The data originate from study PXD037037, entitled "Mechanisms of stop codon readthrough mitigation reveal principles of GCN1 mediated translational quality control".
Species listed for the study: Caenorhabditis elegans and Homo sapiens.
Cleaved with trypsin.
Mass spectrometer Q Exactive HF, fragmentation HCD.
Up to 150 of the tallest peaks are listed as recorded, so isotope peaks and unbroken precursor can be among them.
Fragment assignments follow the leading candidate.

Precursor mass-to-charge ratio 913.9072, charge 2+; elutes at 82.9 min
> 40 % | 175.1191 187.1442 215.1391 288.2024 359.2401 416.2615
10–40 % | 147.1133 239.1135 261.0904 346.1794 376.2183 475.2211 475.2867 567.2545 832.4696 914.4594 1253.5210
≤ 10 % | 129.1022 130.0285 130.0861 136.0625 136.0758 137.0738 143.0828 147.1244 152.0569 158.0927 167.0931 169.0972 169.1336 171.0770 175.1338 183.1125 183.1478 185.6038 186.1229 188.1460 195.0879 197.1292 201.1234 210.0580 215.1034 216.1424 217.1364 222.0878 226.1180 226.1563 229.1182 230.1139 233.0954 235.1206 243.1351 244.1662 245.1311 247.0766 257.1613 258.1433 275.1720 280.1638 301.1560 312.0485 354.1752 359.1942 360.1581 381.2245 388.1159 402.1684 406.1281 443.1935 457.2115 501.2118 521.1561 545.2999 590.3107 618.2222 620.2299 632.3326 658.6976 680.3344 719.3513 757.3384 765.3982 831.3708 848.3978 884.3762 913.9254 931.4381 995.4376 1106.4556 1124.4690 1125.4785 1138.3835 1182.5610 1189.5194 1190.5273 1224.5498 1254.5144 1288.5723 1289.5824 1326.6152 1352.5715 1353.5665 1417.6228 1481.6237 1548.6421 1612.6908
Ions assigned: 187.1442 [a(2)]; 215.1391 [b(2)]; 376.2183 [y(3)]; 1253.5210 [y(10)]; 147.1133 [y(1)]; 475.2211 [b(4)]; 475.2867 [y(4)]; 346.1794 [b(3)]; 360.1581 [internal MEV]; 1124.4690 [y(9)]; 1189.5194 [y(10)-CH4SO]; 1254.5144 [y(10) isotope]; 129.1022 [y(1)-H2O]; 1352.5715 [y(11)]; 931.4381 [y(8)-CH4SO]; 995.4376 [y(8)]; 590.3107 [y(5)]; 275.1720 [y(2)]; 258.1433 [y(2)-NH3]; 1481.6237 [y(12)]; 719.3513 [y(6)]; 848.3978 [y(7)]; 359.1942 [y(3)-NH3]; 1190.5273 [y(10)-CH4SO isotope]; 130.0861 [y(1)-NH3]; 1612.6908 [y(13)]; 406.1281 [internal EEM[Oxidation]]; 1353.5665 [y(11) isotope]; 188.1460 [a(2) isotope]; 457.2115 [b(4)-H2O]; 388.1159 [internal EEM[Oxidation]-H2O]; 216.1424 [b(2) isotope]; 257.1613 [y(2)-H2O]; 1125.4785 [y(9) isotope]; 1106.4556 [y(9)-H2O]; 1417.6228 [y(12)-CH4SO]; 521.1561 [internal M[Oxidation]EED]; 831.3708 [y(7)-NH3]; 197.1292 [b(2)-H2O]
Matches: {"TIMEVEEM[Oxidation]EEDVTQK": "very strong"}
Elemental formula: C74H123N17O32S2
Calculated monoisotopic mass: 1825.7961 Da
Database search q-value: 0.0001
Source protein: Vacuolar protein sorting-associated protein 13 (vps-13a, Q94010)
Species: Caenorhabditis elegans
Residues the ladder does not order: T1-I2